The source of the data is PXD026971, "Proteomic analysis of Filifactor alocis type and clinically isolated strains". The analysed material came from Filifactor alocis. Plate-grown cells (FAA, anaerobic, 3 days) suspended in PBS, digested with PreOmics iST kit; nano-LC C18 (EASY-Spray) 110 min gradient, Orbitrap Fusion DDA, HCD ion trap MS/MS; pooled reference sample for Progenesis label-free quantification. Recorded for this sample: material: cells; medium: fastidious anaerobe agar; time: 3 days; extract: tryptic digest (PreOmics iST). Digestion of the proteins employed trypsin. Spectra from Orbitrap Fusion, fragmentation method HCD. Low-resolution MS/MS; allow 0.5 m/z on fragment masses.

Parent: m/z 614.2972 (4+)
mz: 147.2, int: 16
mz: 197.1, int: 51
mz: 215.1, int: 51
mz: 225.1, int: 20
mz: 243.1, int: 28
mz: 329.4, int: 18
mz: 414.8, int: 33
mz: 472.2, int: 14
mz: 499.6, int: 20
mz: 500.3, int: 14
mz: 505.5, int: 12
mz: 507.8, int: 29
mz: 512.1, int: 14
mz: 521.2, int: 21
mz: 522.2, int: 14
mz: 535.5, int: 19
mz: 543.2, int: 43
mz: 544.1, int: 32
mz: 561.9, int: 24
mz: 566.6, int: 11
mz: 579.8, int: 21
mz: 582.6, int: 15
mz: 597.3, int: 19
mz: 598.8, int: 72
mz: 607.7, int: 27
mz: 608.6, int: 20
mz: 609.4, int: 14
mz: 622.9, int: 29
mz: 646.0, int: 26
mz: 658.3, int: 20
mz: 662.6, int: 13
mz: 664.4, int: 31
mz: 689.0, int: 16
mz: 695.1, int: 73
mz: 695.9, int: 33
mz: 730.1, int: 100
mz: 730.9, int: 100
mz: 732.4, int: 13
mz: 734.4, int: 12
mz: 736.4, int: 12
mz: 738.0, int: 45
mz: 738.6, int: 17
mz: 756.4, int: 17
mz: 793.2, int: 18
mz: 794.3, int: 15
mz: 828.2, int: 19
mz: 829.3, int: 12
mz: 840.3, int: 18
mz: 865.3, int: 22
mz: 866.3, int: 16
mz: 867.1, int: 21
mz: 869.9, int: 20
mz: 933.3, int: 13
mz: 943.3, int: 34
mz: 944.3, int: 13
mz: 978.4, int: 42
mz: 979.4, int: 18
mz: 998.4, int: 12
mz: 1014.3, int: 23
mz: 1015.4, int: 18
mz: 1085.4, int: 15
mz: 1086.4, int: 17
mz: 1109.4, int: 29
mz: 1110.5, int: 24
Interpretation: EIEPERELMLEAADGLHDC(cam)VK
Confidence: 99%
Chemical formula: C103H168N28O37S2; Calculated mass: 2453.1567 Da; Precursor error: +1.2 ppm; Backbone bonds with an ion: 12 of 20; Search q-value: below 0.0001; From protein: 4Fe-4S binding domain protein (HMPREF0389_01130, D6GSP3); Location: 417-437; Species: Filifactor alocis; Measured neutral mass: 2453.160 Da; Order taken from the database: E1-I2, P4-L8, G15-L16, D18-V20
Identified fragments: 730.1 -> y13++, 695.1 -> y18+++, 215.1 -> a2+, 738.0 -> y19+++, 543.2 -> y10++, 978.4 -> b8-H2O+, 943.3 -> y8+, 414.8 -> y7++, 664.4 -> y12++, 1109.4 -> b9-H2O+, 507.8 -> y9++, 243.1 -> b2+, 607.7 -> y11++, 1014.3 -> y9+, 865.3 -> b7-H2O+, 521.2 -> y4+, 658.3 -> y5+, 828.2 -> y7+, 979.4 -> b8-H2O+ M+1, 1015.4 -> y9+ M+1, 756.4 -> b13++, 147.2 -> y1+, 1085.4 -> y10+, 472.2 -> y8++, 944.3 -> y8+ M+1, 829.3 -> y7+ M+1